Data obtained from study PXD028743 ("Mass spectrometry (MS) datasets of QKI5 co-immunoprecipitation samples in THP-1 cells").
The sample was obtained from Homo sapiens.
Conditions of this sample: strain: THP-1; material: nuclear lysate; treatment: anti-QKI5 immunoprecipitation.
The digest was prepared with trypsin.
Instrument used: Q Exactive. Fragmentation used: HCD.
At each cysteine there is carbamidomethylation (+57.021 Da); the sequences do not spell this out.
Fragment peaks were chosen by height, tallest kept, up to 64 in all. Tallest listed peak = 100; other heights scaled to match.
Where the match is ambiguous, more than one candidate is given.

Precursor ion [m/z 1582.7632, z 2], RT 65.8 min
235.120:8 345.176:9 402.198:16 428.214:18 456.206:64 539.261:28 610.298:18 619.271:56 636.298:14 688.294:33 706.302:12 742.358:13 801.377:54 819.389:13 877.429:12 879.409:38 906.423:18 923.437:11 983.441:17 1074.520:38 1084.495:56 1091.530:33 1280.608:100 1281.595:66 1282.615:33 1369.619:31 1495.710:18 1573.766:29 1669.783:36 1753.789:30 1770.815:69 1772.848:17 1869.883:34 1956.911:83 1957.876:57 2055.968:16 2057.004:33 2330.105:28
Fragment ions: 235.120 is int(HP), 345.176 is int(SSGL), 402.198 is y4, 456.206 is b5-17, 539.261 is y5, 610.298 is y6, 619.271 is b6-17, 636.298 is b6, 706.302 is b7-17, 819.389 is b8-17, 906.423 is b9-17, 923.437 is b9, 983.441 is y9, 1084.495 is y10, 1091.530 is b11-18, 1280.608 is y12, 1495.710 is y14, 1573.766 is precursor-18^2, 1669.783 is y16, 1753.789 is y17-17, 1770.815 is y17, 1869.883 is y18, 1956.911 is y19, 2055.968 is y20
Candidate peptides:
- QSSGLYSLSSVVSVTSSSQPVTCNVAHPATN (strong, 90%)
Modifications: only the fixed ones; Formula: C132H214N38O50S; Calculated mass: 3163.5092 Da; Error: +0.8 ppm; Observed mass: 3163.512 Da; Order not fixed by the main ion series: Q1-Y6, S7-S9, S10-V11, S18-Q19, P20-V21, C23-V25, P28-N31